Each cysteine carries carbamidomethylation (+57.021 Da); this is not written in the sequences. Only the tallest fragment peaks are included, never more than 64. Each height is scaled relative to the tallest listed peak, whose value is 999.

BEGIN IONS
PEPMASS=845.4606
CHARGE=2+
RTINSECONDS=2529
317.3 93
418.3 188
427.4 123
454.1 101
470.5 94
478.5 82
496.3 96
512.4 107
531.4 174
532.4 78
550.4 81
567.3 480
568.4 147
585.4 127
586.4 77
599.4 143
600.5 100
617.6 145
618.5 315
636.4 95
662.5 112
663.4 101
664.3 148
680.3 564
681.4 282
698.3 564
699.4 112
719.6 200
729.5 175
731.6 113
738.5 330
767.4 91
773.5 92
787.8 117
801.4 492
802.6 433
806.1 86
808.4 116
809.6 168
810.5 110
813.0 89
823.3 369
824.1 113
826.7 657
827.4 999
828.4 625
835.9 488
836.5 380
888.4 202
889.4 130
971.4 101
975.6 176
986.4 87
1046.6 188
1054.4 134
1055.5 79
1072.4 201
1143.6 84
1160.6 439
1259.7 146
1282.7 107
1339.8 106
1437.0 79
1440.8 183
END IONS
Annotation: b5-H2O = 512.4, y6 = 618.5, y7 = 719.6, parent-H2O++ = 836.5, b9 = 971.4, y9 = 975.6, y10 = 1046.6, b10 = 1072.4, y11 = 1160.6, y12 = 1259.7, b12 = 1282.7, b13 = 1339.8, b14 = 1440.8
Top candidate: SETLVNAQQTPLGTPK[Label:13C(6)]
Chance of being right: 0.99
Modified residues: a heavy SILAC label on K16
Chemical formula: C66[13C]6H122N20O26
Theoretical neutral mass: 1688.9040 Da
Precursor mass error: +1.5 ppm
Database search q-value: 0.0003
Protein's organism: Mus musculus
Precursor neutral mass: 1688.907 Da
Stretches of unproven order: S1-L4, P11-L12, P15-K16

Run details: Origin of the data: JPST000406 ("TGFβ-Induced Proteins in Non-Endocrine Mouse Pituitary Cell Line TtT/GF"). The sample was prepared from Mus musculus. Recorded for this sample: strain: TtT/GF; material: cultured cells; silac mix: vehicle (light) and TGFβ (heavy); fraction: fraction 8. The proteins were cleaved with trypsin. The instrument in this experiment was LTQ Orbitrap. The fragment scans are low resolution (about ±0.5 m/z).